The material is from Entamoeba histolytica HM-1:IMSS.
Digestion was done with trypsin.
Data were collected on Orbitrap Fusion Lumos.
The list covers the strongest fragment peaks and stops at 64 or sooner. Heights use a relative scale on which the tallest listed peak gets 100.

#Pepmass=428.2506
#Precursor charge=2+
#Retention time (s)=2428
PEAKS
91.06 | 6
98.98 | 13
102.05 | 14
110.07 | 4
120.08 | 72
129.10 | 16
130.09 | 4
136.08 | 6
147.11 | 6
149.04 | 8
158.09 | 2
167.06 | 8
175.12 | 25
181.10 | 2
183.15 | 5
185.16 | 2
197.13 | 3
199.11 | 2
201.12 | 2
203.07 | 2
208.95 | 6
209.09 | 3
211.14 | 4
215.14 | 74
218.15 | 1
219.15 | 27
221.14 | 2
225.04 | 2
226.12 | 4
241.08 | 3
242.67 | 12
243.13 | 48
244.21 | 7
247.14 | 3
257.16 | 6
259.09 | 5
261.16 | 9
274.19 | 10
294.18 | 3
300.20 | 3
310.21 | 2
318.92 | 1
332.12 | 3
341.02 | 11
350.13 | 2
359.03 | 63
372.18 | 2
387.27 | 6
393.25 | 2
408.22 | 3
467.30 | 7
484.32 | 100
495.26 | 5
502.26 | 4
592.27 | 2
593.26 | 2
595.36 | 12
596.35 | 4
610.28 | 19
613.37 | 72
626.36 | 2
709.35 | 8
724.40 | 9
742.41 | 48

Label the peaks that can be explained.
y1 at 175.12, y2 at 274.19, y3 at 387.27, y4 at 484.32, y4++ at 242.67, y5 at 613.37, y6 at 742.41, b2 at 243.13, b3 at 372.18, y1-NH3 at 158.09, y2-NH3 at 257.16, y4-NH3 at 467.30, y5-H2O at 595.36, y6-H2O at 724.40, a2 at 215.14, internal PI-CO at 183.15, internal PI at 211.14, internal EE-H2O at 241.08, internal EE at 259.09, internal PIV at 310.21, E immonium at 102.05

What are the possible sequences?
LEEPIVR, 99%
Another precursor seems to contribute: FVDSFNK (2+, m/z 428.71): y1 at 147.11, b2 at 247.14, y2 at 261.16, y3 at 408.22, y4 at 495.26, y5 at 610.28, y6 at 709.35